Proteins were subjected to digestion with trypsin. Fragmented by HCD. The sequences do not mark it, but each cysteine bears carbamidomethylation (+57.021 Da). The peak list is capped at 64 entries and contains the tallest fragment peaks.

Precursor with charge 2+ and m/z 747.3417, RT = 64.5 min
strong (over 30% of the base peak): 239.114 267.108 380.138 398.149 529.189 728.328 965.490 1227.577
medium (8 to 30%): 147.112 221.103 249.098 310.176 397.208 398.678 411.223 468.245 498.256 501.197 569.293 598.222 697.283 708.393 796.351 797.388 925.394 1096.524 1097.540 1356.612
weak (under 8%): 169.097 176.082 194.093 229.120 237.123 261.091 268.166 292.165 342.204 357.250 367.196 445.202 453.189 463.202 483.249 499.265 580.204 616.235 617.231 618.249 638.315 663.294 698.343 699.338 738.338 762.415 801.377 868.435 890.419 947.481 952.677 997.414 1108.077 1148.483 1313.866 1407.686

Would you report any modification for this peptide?
No.

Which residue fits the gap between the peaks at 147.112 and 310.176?
With a residue mass of 163.063, tyrosine (Y) matches the gap of 163.064.

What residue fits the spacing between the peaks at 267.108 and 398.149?
The interval measures 131.041 and matches methionine (M), residue mass 131.040.

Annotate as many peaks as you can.
147.11 y(1)+; 310.18 y(2)+; 411.22 y(3)+; 498.26 y(4)+; 569.29 y(5)+; 698.34 y(6)+; 868.44 y(8)+; 965.49 y(9)+; 483.25 y(9)++; 1096.52 y(10)+; 1227.58 y(11)+; 1356.61 y(12)+; 267.11 b(2)+; 398.15 b(3)+; 529.19 b(4)+; 697.28 b(6)+; 796.35 b(7)+; 398.68 b(7)++; 925.39 b(8)+; 463.20 b(8)++; 292.17 y(2)-H2O+; 947.48 y(9)-H2O+; 249.10 b(2)-H2O+; 380.14 b(3)-H2O+; 239.11 a(2)+; 501.20 a(4)+; 738.34 p-H2O++; 169.10 int PA; 229.12 int VE; 261.09 int EM; 268.17 int PAV; 397.21 int PAVE; 468.25 int PAVEA

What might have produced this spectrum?
HEMMPAVEASTYK
How sure: 0.99